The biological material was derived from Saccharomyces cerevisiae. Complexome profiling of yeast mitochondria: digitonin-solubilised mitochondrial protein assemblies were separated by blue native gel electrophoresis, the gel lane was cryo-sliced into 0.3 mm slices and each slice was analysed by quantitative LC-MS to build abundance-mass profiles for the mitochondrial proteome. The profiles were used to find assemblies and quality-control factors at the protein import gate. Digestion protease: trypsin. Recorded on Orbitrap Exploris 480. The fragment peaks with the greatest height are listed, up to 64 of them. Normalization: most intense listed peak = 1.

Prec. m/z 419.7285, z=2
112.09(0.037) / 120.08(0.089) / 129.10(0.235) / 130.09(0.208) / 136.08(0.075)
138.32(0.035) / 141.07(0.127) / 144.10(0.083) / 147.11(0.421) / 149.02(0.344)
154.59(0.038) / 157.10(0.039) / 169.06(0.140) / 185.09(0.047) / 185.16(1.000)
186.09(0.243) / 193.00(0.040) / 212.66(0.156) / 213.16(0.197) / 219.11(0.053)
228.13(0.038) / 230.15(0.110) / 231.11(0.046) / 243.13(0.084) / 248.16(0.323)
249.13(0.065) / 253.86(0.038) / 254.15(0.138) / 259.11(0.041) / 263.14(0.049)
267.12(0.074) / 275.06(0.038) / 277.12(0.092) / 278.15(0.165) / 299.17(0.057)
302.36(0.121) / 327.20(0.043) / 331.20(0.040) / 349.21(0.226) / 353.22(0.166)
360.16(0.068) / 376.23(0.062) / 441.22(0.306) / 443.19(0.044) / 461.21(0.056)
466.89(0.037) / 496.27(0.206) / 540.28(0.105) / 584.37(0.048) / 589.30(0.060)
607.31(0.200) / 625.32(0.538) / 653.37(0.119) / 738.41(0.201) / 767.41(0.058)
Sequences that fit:
- ANLVYMK: almost certain
Chemical formula: C38H63N9O10S | Calculated mass: 837.4419 Da | Precursor mass error: +0.7 ppm | Share of listed intensity explained: 28% | From protein: Hydroxyacyl-thioester dehydratase type 2, mitochondrial (HTD2, P38790) | Protein positions: 269-275 | Measured neutral mass: 837.442 Da | Order not fixed by the main ion series: none
Fragment ions:
| m/z | ion |
|---|---|
| 147.11 | y1 +K |
| 278.15 | y2 +M |
| 441.22 | y3 +Y |
| 540.28 | y4 +V |
| 653.37 | y5 +L |
| 767.41 | y6 +N |
| 186.09 | b2 +AN |
| 299.17 | b3 +L |
| 129.10 | y1-H2O |
| 130.09 | y1-NH3 |
| 169.06 | b2-NH3 |
| 327.20 | internal NLV |
| 136.08 | imm Y |
Looks chimeric with: VIEFTTK, charge 2, m/z 419.24; its peaks: b2 213.16, y2 248.16, y3 349.21, y4 496.27, y5 625.32, y6 738.41